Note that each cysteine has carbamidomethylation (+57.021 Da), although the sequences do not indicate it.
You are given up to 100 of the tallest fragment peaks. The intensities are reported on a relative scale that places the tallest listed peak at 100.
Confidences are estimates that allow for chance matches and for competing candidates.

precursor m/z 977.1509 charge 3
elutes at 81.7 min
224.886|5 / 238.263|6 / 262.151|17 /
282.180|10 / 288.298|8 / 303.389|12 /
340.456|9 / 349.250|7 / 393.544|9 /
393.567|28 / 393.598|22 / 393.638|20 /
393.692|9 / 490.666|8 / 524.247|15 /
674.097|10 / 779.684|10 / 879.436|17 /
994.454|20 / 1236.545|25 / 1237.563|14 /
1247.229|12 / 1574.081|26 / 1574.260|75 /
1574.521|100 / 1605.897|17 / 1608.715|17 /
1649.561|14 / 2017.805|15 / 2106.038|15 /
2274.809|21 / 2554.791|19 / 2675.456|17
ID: ASDPALLAVAANNIVCINQDQNIFDSR, probability 60%
Observed mass: 2928.431 Da
Explained peaks:
262.151	y2
524.247	y4
879.436	y7
994.454	y8
1236.545	y10
1608.715	y13

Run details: The sample comes from Schistosoma mansoni. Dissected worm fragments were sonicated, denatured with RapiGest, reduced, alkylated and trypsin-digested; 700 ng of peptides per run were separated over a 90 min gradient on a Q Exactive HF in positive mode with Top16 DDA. Recorded for this sample: material: esophageal fragment of adult worm; time: adult, 45 days after mouse infection. The proteins were cleaved with trypsin. The instrument in this experiment was Q Exactive HF.